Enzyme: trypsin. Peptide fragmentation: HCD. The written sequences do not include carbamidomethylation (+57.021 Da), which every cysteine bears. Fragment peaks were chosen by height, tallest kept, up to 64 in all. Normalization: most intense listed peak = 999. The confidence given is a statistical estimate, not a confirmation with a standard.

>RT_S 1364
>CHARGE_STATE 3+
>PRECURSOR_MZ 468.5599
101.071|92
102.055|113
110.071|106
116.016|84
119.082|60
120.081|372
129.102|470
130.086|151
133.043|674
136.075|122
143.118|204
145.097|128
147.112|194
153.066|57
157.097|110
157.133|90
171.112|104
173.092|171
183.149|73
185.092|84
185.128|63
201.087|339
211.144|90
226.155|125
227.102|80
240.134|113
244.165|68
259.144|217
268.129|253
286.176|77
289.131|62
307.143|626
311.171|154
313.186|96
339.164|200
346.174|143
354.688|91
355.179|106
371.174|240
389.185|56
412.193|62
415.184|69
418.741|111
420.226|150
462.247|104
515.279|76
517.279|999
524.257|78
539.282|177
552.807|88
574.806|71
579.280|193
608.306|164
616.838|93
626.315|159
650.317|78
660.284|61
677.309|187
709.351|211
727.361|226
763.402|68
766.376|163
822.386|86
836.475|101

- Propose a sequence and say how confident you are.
  SPKPESTCPLCK
Certainty: 99%
Alternative assignments: none found

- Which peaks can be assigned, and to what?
  102.06 [Imm-E] | 129.10 [y1-H2O] | 130.09 [y1-NH3] | 133.04 [Imm-C(cam)] | 147.11 [y1] | 157.10 [b3++] | 183.15 [internal PL-CO] | 185.09 [b2] | 211.14 [internal PL] | 226.16 [internal PK] | 227.10 [internal PE] | 259.14 [y4++] | 289.13 [y2-H2O] | 307.14 [y2] | 313.19 [b3] | 355.18 [b7-H2O++] | 371.17 [internal CPL] | 415.18 [internal PEST] | 420.23 [y3] | 517.28 [y4] | 539.28 [b5] | 608.31 [b6-H2O] | 626.32 [b6] | 660.28 [y5-NH3] | 677.31 [y5] | 709.35 [b7-H2O] | 727.36 [b7]

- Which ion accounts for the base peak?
  The ion y4 gives the peak at m/z 517.279; it corresponds to the last 4 residues (PLCK), charge 1+.

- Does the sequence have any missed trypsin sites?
  Missed sites: 0.